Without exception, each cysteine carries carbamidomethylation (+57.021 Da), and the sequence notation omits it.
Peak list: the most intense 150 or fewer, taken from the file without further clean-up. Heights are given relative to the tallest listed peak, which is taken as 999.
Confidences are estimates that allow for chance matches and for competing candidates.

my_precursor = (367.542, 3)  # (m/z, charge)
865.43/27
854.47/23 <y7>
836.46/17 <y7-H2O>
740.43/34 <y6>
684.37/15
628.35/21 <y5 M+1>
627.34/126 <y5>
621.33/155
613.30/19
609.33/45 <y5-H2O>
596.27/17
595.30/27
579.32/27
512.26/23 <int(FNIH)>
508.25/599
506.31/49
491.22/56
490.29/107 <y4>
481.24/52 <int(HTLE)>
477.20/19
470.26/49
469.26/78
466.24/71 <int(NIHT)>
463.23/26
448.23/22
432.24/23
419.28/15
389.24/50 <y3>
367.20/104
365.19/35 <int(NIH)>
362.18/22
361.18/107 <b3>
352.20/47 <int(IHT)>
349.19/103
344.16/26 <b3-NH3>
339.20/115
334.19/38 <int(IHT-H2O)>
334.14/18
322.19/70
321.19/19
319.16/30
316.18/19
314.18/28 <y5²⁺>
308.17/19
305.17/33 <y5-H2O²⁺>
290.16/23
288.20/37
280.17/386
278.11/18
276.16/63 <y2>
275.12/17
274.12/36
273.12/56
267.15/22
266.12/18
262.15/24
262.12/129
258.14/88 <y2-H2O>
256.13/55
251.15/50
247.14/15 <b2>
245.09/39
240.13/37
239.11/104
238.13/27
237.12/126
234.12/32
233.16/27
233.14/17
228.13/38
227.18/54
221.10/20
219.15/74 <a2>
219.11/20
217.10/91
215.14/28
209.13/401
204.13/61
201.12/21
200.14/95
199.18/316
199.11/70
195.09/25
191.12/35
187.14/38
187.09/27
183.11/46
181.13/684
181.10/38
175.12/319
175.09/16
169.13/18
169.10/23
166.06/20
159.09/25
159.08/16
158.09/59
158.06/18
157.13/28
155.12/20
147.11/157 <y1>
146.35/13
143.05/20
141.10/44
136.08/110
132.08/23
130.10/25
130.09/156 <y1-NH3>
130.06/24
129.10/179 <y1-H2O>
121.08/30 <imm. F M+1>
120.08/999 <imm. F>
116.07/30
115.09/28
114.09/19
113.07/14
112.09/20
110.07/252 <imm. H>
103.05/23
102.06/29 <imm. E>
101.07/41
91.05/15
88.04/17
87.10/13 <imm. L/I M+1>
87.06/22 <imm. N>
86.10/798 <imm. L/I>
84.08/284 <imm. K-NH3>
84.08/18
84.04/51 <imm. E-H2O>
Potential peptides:
1. VFNIHTLEK (0.99)
Mods: none; Chemical formula: C51H81N13O14; Matched intensity: 40%; Backbone bonds with an ion: 7 of 8; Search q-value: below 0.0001; Source protein: Beta'-coat protein (TGME49_235020, S8GEA9); Taxon: Toxoplasma gondii; Measured neutral mass: 1099.604 Da; Stretches of unproven order: V1-F2

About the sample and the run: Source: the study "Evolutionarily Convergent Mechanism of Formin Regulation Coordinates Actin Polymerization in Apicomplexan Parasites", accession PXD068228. Source organism: Toxoplasma gondii ME49. Sample conditions: strain: ME49; extract: in-gel tryptic digest. Digest: trypsin. Spectra were acquired on Orbitrap Eclipse.